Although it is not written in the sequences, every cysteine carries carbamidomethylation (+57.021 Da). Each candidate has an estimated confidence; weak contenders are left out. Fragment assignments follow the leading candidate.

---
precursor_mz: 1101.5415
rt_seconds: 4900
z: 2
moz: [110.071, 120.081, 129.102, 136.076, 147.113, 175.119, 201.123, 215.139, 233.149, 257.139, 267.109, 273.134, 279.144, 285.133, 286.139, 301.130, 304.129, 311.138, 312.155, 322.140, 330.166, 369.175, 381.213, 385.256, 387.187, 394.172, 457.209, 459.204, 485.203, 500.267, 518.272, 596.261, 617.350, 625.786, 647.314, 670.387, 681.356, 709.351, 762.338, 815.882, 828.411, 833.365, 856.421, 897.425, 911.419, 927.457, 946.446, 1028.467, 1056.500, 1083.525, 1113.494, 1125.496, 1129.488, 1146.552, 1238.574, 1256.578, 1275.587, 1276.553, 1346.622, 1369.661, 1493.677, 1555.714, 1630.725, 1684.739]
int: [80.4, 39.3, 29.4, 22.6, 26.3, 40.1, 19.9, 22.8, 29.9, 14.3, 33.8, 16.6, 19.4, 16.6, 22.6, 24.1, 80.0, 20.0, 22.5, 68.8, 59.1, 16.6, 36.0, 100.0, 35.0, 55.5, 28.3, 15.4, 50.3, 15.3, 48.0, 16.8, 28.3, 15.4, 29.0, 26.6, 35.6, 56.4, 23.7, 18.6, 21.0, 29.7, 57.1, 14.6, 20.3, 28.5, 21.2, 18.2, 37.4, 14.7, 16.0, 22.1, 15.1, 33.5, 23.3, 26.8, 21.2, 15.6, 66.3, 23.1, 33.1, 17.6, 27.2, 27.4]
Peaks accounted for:
mz,ion
147.113,y1 +K
381.213,y3 +YA
518.272,y4 +H
647.314,y5 +E
762.338,y6 +D
215.139,b2 +IT
330.166,b3 +D
709.351,b6 +LEH
856.421,b7 +F
927.457,b8 +A
1056.500,b9 +E
129.102,y1-H2O
201.123,y2-NH3
312.155,b3-H2O
681.356,a6
110.071,Imm-H
120.081,Imm-F
136.076,Imm-Y
First choice: ITDLEHFAESLIADEHYAK, 99%
Matched intensity: 34% | Bonds covered: 11 of 18 | Protein's organism: Homo sapiens | Residues whose order the peaks leave open: I1-T2, L4-H6, S10-A13, Y17-A18

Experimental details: Sample species: Homo sapiens. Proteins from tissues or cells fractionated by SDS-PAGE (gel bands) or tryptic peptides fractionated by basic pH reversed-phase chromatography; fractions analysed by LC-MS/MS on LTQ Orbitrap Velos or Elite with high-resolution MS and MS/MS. Conditions of this sample: clinical group: histologically normal; time: fetal; material: placenta; extract: basic reversed-phase peptide fractionation; method: basic reversed-phase fractionation, LTQ Orbitrap Elite; fraction: 21. The digesting enzyme was trypsin. Fragmentation used: HCD.